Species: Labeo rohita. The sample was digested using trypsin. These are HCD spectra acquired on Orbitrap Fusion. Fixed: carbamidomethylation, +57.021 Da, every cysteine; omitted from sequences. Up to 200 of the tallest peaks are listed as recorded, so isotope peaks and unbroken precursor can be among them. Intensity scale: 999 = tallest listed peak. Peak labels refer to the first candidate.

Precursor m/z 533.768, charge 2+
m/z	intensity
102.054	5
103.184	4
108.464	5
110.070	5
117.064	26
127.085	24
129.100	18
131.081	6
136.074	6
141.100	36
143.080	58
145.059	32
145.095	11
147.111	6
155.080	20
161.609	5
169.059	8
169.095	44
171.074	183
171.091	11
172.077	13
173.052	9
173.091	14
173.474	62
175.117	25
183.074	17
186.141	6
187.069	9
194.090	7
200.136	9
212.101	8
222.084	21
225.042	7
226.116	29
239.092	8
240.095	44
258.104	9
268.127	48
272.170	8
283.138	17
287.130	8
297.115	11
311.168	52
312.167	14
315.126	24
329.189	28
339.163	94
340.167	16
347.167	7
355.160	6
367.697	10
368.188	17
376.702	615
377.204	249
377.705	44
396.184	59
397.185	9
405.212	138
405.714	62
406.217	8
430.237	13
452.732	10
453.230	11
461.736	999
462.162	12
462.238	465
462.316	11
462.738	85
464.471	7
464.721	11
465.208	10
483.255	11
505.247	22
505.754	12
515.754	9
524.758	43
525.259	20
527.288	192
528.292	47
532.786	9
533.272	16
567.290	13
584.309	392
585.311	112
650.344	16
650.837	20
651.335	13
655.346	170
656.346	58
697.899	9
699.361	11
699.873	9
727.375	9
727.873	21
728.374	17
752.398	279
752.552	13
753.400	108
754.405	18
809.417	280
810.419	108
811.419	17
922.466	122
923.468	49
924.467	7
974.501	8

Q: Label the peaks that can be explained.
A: 175.117 y1 +R, 272.170 y2 +P, 329.189 y3 +G, 430.237 y4 +T, 527.288 y5 +P, 584.309 y6 +G, 655.346 y7 +A, 752.398 y8 +P, 376.702 y8 2+, 809.417 y9 +G, 405.212 y9 2+, 922.466 y10 +P(ox), 461.736 y10 2+, 505.247 y11 2+ +S, 145.059 b2 +GS, 258.104 b3 +P(ox), 315.126 b4 +G, 312.167 y3-NH3, 367.697 y8-H2O 2+, 368.188 y8-NH3 2+, 452.732 y10-H2O 2+, 240.095 b3-H2O, 297.115 b4-H2O, 465.208 b6-H2O, 117.064 a2, 287.130 a4, 524.758 p-H2O 2+, 127.085 internal GP-CO, 141.100 internal PA-CO, 143.080 internal P(ox)G-CO, 155.080 internal GP, 169.095 internal PA, 171.074 internal P(ox)G, 226.116 internal GPA, 268.127 internal P(ox)GP, 283.138 internal GPAG, 339.163 internal P(ox)GPA, 355.160 internal SP(ox)GP, 396.184 internal P(ox)GPAG, 172.077 internal P(ox)G M+1, 340.167 internal P(ox)GPA M+1, 377.204 y8 2+ M+1, 377.705 y8 2+ M+2, 397.185 internal P(ox)GPAG M+1, 405.714 y9 2+ M+1, 406.217 y9 2+ M+2, 453.230 y10-H2O 2+ M+1, 462.238 y10 2+ M+1, 462.738 y10 2+ M+2, 505.754 y11 2+ M+1, 525.259 p-H2O 2+ M+1, 528.292 y5 M+1, 585.311 y6 M+1, 656.346 y7 M+1, 753.400 y8 M+1, 754.405 y8 M+2, 810.419 y9 M+1, 811.419 y9 M+2, 923.468 y10 M+1, 924.467 y10 M+2

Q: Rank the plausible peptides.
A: GSP(ox)GPAGPTGPR
Posterior probability: 90%
Other candidates: -